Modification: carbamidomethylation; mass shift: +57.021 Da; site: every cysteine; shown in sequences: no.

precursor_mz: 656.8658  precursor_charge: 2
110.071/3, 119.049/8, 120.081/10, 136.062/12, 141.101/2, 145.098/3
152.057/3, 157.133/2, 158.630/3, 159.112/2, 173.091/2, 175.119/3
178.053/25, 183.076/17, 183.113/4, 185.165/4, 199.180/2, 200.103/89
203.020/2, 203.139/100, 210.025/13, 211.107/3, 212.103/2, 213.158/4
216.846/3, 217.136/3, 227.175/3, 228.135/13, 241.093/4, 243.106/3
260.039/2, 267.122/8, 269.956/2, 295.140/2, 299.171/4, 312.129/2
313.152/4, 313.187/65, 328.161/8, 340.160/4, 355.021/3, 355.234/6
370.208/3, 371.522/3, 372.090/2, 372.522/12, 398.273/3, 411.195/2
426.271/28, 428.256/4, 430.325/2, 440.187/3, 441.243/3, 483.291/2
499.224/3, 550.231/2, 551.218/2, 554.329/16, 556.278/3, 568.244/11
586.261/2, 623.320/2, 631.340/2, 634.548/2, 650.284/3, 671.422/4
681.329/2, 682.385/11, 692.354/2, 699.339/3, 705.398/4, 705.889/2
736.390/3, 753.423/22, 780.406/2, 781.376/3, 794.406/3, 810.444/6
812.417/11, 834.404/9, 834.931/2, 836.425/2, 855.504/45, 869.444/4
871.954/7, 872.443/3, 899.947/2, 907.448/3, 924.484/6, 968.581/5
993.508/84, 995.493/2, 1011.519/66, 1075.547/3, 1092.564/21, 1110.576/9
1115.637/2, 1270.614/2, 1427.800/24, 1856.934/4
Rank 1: AQIIQQAGNSVLA, probability 99%
Mods: none
Molecular formula: C56H97N17O19
Theoretical neutral mass: 1311.7147 Da
Intensity explained: 60%
Bond coverage: 10 of 12
Taxon: Escherichia coli
Measured neutral mass: 1311.717 Da
Termini: one end was not made by the enzyme
Residues whose order the peaks leave open: A1-Q2, L12-A13
Fragment matches:
203.139 → y2+
631.340 → y7+
200.103 → b2+
313.187 → b3+
426.271 → b4+
554.329 → b5+
682.385 → b6+
753.423 → b7+
810.444 → b8+
924.484 → b9+
1011.519 → b10+
1110.576 → b11+
869.444 → y9-H2O+
183.076 → b2-NH3+
736.390 → b7-NH3+
993.508 → b10-H2O+
398.273 → a4+
185.165 → int. VL-CO
199.180 → int. II-CO
213.158 → int. VL
227.175 → int. II
243.106 → int. AGN
328.161 → int. QQA
355.234 → int. QII
370.208 → int. IQQ
441.243 → int. IQQA
483.291 → int. QIIQ

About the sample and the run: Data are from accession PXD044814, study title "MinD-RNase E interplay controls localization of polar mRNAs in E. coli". The material is from Escherichia coli. Sample conditions: strain: chi1488 (minicell-producing); material: minicells (cell poles); extract: anti-GFP pull-down of MS2-GFP-bound RNA, on-bead tryptic digest. Protein digestion was performed with trypsin. The instrument used was Q Exactive Plus. Charge deconvolution was applied to those fragments whose charge was readable.